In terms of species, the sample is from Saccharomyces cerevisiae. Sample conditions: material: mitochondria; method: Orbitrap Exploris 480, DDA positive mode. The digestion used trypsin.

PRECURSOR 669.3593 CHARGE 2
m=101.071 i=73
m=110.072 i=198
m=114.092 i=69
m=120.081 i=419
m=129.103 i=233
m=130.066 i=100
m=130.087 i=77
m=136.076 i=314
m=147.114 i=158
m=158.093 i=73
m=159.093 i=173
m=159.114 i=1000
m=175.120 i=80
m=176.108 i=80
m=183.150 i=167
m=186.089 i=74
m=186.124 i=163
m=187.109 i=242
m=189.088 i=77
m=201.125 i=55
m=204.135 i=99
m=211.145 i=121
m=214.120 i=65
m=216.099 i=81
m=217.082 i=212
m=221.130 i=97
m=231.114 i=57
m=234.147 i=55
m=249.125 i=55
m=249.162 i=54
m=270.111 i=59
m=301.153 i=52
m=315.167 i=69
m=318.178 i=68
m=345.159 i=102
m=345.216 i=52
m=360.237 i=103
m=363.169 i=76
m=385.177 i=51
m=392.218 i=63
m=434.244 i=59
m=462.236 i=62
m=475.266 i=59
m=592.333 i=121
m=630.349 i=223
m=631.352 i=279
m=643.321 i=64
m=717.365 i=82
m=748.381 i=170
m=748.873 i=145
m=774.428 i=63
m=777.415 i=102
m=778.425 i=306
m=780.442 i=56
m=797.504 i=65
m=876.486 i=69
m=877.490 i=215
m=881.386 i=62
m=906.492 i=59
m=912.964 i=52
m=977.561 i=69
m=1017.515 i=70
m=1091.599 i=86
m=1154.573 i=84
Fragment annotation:
| m/z | ion |
|---|---|
| 147.114 | y1 |
| 630.349 | y6 |
| 777.415 | y7 |
| 876.486 | y8 |
| 249.125 | b2 |
| 363.169 | b3 |
| 462.236 | b4 |
| 129.103 | y1-H2O |
| 130.087 | y1-NH3 |
| 231.114 | b2-H2O |
| 345.159 | b3-H2O |
| 221.130 | a2 |
| 434.244 | a4 |
| 120.081 | imm F |
Best match: FTNVVFPGDTLK
Confidence: 99%
PTMs: none | Monoisotopic mass: 1336.7027 Da | Precursor error: +1.0 ppm | Explained intensity: 22% | Bond coverage: 6 of 11 | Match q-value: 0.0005 | Protein match: Peroxisomal hydratase-dehydrogenase-epimerase (FOX2, Q02207) | Location: 851-862 | Observed mass: 1336.704 Da | Stretches of unproven order: F1-T2, P7-L11